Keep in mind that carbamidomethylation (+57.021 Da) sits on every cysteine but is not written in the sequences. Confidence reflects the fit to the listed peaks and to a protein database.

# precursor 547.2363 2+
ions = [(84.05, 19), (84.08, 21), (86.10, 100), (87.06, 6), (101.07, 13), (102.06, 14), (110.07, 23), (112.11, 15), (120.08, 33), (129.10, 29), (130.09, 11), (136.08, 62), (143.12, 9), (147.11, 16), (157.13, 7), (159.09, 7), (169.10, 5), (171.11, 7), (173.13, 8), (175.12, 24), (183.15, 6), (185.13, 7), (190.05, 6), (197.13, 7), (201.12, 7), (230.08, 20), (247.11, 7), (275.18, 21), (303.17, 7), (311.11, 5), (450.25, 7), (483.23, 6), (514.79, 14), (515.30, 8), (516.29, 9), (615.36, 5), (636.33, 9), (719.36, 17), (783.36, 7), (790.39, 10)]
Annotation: 175.12 [y1 +R], 303.17 [y2 +Q], 450.25 [y3 +F], 636.33 [y4 +W], 783.36 [y5 +M(+15.99)], 311.11 [b2 +YM(+15.99)], 719.36 [y5-CH4SO], 247.11 [b2-CH4SO], 84.05 [imm(Q-NH3)], 101.07 [imm(Q)], 120.08 [imm(F)], 136.08 [imm(Y)], 159.09 [imm(W)]
Possible peptides:
1. YM(+15.99)M(+15.99)WFQR - confident, 99%
Formula: C50H68N12O12S2; Calculated mass: 1092.4521 Da; Error: +5.4 ppm; Backbone bonds with an ion: 5 of 6; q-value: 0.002; Protein: CCR4-NOT transcription complex subunit 3 (CNOT3, O75175); Location: 702-708; Stretches of unproven order: Y1-M2

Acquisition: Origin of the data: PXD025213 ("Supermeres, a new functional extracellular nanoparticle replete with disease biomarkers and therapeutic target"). Organism(s): Homo sapiens. Enzyme: trypsin. Acquisition details: instrument Q Exactive Plus, fragmentation HCD.